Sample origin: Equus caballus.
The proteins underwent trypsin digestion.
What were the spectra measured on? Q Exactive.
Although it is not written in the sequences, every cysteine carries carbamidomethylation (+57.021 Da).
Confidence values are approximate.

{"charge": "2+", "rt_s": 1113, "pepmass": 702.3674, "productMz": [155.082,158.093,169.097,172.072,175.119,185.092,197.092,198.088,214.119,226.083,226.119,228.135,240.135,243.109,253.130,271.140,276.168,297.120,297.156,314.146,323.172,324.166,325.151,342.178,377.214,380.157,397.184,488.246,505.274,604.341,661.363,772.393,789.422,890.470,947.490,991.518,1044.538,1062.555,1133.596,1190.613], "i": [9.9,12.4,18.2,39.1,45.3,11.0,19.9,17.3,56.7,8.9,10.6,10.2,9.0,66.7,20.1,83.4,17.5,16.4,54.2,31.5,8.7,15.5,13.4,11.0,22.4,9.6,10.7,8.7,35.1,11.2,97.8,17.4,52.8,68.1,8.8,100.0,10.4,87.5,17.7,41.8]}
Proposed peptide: VNGAATTQGVQTTR - 0.99
Modifications: none | Formula: C56H98N20O22 | Precursor error: +2.7 ppm | Intensity explained: 84% | Source protein: Immmunoglobulin lambda light chain variable region (IGL, A0A0A1E6A8) | Residues: 174-187
Marked peaks: y9 = 991.518, y6 = 661.363, y10 = 1062.555, b3 = 271.140, y8 = 890.470, int(NGA) = 243.109, b2 = 214.119, y7 = 789.422, y1 = 175.119, y12 = 1190.613, int(NG) = 172.072, y4 = 505.274, int(NGAA) = 314.146, y3 = 377.214, b3-H2O = 253.130, b2-NH3 = 197.092, y11 = 1133.596, y2 = 276.168, y7-NH3 = 772.393, b4-H2O = 324.166, b4-NH3 = 325.151, y1-NH3 = 158.093, y5 = 604.341, b4 = 342.178, y10-H2O = 1044.538, int(VQ) = 228.135, y4-NH3 = 488.246